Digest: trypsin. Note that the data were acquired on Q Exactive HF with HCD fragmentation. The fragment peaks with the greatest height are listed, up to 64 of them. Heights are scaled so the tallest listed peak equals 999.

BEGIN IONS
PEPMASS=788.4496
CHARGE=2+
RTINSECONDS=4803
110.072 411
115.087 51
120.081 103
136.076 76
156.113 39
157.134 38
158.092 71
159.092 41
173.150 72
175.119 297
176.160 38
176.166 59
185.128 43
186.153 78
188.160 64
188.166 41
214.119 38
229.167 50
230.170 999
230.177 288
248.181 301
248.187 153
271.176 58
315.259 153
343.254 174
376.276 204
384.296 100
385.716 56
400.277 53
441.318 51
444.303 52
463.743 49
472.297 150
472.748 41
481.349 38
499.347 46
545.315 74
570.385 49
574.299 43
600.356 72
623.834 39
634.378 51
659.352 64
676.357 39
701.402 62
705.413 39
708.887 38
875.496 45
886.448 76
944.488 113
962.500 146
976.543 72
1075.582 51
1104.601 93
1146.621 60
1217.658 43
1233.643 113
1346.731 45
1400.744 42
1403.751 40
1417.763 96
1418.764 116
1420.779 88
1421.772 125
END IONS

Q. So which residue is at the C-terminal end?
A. Arginine, R.

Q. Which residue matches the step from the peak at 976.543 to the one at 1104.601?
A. The gap equals 128.058 and corresponds to glutamine (Q), which has a residue mass of 128.059.

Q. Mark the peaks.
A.
mz,ion
175.119,y1
875.496,y9
976.543,y10
1104.601,y11
1233.643,y12
343.254,b1
472.297,b2
600.356,b3
701.402,b4
962.500,b7
1075.582,b8
1146.621,b9
1217.658,b10
158.092,y1-17
271.176,y2-17
944.488,b7-18
315.259,a1
444.303,a2
214.119,int. AAA
230.170,intact tag

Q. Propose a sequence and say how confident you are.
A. [TMT6plex]-LEQTSSSLAAALR (99%)

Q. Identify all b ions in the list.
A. b1, b2, b3, b4, b7, b8, b9 and b10.